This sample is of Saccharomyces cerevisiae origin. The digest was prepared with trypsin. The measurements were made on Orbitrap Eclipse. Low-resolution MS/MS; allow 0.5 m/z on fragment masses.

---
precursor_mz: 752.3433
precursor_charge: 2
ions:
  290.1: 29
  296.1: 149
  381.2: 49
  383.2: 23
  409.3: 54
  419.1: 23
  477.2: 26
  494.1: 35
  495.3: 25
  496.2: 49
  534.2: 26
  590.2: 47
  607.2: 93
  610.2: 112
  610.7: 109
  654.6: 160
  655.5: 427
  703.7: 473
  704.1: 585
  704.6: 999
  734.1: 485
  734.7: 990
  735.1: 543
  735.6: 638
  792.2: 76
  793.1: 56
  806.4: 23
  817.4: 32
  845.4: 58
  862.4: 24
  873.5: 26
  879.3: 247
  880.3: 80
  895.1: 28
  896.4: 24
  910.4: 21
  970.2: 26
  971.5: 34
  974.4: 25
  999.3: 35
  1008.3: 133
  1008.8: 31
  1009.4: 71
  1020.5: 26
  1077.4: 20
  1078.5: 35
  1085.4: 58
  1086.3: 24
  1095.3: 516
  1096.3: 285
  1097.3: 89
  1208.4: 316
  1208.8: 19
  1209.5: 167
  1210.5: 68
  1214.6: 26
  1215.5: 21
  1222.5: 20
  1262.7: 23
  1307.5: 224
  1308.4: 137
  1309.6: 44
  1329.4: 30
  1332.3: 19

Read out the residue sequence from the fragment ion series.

Precursor record: m/z 752.3433 | charge 2+ | neutral mass 1502.672 Da.

y series, C-terminal residue first, counted from water plus a proton (19.018):
y2 290.1: +271.1 = a gap that fits D + R (order open)
y3 419.1: +129.0 = E
y4 534.2: +115.1 = D
y6 792.2: +258.0 = a mass that would fit E + E
y7 879.3: +87.1 = S
y8 1008.3: +129.0 = E
y9 1095.3: +87.0 = S
y10 1208.4: +113.1 = L/I
y11 1307.5: +99.1 = V
Gap between the last y ion and the whole peptide (MH+): 196.2 = a gap that fits P + V (order open)

Here is the b series, read from the N-terminus and starting from a proton (1.007):
b? 296.1: +295.1 = residues not identified by this step
b? 409.3: +113.2 = L/I
b? 496.2: +86.9 = S
b? 1085.4: +589.2 = residues not identified by this step
b? 1214.6: +129.2 = E
b? 1329.4: +114.8 = D
Last b ion to MH+ minus water: 156.3 = R

Sequence with mass gaps: [196.2]VLSES[258.0]DEDR. I and L are not distinguished.

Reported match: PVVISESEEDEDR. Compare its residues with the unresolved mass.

- PV: calculated 196.121, observed 196.2
- EE: calculated 258.085, observed 258.0
The whole peptide comes to 1502.674 Da, against 1502.672 measured.

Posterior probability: 0.99
Matched peaks:
290.1	y2+
296.1	b3+
381.2	a4+
409.3	b4+
419.1	y3+
496.2	b5+
534.2	y4+
607.2	b6-H2O+
654.6	y11++
704.1	y12++
792.2	y6+
879.3	y7+
880.3	y7+ 13C
1008.3	y8+
1077.4	y9-H2O+
1085.4	b10+
1086.3	b10+ 13C
1095.3	y9+
1096.3	y9+ 13C
1208.4	y10+
1214.6	b11+
1215.5	b11+ 13C
1307.5	y11+
1308.4	y11+ 13C
1329.4	b12+